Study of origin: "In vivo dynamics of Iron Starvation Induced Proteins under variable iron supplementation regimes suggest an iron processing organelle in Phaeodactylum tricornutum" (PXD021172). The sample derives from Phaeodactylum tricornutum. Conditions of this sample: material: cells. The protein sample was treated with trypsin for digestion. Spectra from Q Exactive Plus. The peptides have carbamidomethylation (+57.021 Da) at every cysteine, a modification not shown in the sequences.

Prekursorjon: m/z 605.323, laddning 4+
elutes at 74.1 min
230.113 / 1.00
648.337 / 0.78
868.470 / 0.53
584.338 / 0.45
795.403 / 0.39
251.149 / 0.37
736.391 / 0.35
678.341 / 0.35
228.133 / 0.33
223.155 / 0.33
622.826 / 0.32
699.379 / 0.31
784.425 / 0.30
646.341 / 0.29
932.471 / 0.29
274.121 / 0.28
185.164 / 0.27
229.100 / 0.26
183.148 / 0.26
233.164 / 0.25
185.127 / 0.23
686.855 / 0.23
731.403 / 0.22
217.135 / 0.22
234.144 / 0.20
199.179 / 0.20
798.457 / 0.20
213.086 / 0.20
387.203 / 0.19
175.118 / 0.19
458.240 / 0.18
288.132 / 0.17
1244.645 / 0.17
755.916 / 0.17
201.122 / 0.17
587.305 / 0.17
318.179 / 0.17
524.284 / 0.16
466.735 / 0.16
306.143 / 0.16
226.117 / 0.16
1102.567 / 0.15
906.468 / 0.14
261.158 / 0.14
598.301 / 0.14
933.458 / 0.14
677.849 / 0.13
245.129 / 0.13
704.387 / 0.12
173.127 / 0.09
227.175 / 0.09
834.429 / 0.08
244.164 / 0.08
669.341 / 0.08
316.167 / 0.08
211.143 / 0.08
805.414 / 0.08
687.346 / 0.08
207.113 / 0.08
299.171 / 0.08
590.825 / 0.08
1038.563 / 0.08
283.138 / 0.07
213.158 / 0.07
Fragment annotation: 234.14 y2 +SK; 648.34 y6; 795.40 y7 +F; 932.47 y8 +H; 466.74 y8 2+; 1102.57 y10 +GI; 587.31 y11 2+ +A; 1244.65 y12 +A; 622.83 y12 2+; 686.86 y13 2+ +Q; 736.39 y14 2+ +V; 274.12 b3 +AAM; 387.20 b4 +L; 458.24 b5 +A; 687.35 b8 +ATG; 584.34 y6-CH4SO; 731.40 y7-CH4SO; 868.47 y8-CH4SO; 1038.56 y10-CH4SO; 590.83 y12-CH4SO 2+; 677.85 y13-H2O 2+; 678.34 y13-NH3 2+; 704.39 y14-CH4SO 2+; 784.43 y15-NH3 2+; 669.34 b8-H2O; 230.11 int. ATG; 288.13 int. TGF-H2O; 299.17 int. VQA; 306.14 int. TGF; 316.17 int. AML; 318.18 int. GFI
Sequence: AAMLAATGFIVQAAGIHFPGM[Oxidation]LSK (99%)
PTMs: oxidation on M21
Molecular formula: C110H176N28O29S2
Calculated monoisotopic mass: 2417.2599 Da
Share of listed intensity explained: 57%
Bond coverage: 13 of 23
Source protein: Uncharacterized protein (PTTT1_LOCUS52891, A0A8J9XAA0)
Species: Phaeodactylum tricornutum
Measured neutral mass: 2417.263 Da